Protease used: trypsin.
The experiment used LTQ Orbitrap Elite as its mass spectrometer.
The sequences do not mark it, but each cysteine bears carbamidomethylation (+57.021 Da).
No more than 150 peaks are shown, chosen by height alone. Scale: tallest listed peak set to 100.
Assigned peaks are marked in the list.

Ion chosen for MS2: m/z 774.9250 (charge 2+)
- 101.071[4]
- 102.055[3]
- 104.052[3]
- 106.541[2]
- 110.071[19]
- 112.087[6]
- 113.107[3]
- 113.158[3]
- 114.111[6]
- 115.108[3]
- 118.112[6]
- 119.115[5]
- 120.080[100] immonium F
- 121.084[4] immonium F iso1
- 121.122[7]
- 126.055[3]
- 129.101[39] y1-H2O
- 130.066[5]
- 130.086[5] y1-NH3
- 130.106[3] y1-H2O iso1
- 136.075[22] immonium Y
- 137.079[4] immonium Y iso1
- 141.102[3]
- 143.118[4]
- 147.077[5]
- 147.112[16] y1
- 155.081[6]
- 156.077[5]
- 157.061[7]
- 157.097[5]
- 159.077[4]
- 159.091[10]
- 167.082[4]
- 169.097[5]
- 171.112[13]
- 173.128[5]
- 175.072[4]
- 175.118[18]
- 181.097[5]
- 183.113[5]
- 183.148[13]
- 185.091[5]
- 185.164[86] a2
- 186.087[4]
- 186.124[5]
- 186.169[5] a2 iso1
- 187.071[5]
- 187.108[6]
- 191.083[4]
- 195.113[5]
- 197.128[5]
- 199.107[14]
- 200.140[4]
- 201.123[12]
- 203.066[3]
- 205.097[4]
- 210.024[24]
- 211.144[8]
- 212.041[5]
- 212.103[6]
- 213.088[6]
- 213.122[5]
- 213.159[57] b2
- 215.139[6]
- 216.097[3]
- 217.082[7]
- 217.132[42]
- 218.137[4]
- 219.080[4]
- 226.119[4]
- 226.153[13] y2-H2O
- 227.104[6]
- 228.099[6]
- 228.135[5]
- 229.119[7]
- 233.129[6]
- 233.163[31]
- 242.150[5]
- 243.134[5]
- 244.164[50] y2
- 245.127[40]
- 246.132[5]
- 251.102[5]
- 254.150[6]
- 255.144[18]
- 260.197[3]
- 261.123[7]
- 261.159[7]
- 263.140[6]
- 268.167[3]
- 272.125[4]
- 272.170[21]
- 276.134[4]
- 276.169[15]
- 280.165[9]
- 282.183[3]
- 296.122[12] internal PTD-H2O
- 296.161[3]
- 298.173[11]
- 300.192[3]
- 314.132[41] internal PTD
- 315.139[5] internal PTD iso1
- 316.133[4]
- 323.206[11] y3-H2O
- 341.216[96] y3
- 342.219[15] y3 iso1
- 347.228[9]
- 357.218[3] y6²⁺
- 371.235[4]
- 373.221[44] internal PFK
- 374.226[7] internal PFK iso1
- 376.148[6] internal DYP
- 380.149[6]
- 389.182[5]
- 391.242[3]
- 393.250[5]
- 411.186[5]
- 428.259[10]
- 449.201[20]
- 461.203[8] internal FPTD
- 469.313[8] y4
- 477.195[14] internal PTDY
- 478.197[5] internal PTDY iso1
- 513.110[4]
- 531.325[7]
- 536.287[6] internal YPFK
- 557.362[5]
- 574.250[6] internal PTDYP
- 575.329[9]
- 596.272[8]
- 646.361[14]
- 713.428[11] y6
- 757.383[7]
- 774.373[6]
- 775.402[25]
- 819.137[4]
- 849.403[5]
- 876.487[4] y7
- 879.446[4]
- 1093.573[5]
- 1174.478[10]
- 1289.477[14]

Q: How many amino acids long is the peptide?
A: 13 amino acid residues.

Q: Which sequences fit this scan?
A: IVFPTDYPFKPPK, almost certain, 99%

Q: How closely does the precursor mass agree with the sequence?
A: Expected m/z 774.9267; deviation -2.2 ppm.

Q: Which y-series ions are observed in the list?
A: y1, y2, y3, y4, y6 and y7.

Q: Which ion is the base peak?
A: The signal at m/z 120.080 is annotated immonium F: the immonium ion of phenylalanine.